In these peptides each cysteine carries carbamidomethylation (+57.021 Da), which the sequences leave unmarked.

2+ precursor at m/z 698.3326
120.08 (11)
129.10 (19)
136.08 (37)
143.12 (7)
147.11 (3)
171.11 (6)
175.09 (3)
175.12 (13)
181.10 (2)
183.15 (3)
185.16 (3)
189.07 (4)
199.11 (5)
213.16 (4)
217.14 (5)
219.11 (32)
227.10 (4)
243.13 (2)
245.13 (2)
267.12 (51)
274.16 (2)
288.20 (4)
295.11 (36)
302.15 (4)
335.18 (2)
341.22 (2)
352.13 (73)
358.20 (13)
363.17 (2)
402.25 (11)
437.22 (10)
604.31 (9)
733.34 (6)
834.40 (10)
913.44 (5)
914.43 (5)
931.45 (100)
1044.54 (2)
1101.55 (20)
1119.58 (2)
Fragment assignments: {"136.08": "immonium Y", "143.12": "int. GL-CO", "171.11": "int. GL", "175.12": "y1", "181.10": "int. PT-H2O", "189.07": "int. MG", "199.11": "int. PT", "267.12": "a2", "288.20": "y2", "295.11": "b2", "302.15": "int. MGL", "352.13": "b3", "402.25": "y3", "604.31": "y5", "733.34": "y6", "834.40": "y7", "913.44": "y8-H2O", "914.43": "y8-NH3", "931.45": "y8", "1044.54": "y9", "1101.55": "y10"}
Suggested sequence: YMGLPTESDNLR - 99%
Mods: none
Precursor error: +0.5 ppm
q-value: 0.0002
Neutral mass: 1394.651 Da
Order not shown by the fragments: Y1-M2, S8-D9

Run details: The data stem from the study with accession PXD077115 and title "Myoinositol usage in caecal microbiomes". Sampled organism(s): Gallus gallus. Recorded for this sample: material: enrichment culture cell pellet from caecal digesta; treatment: 13C-labelled myo-inositol, 1 mM; dose: 1 mM; time: 8 hour incubation; medium: anaerobic minimal medium, 39 °C. Protease for the digest: trypsin. Acquisition: HCD on Q Exactive HF.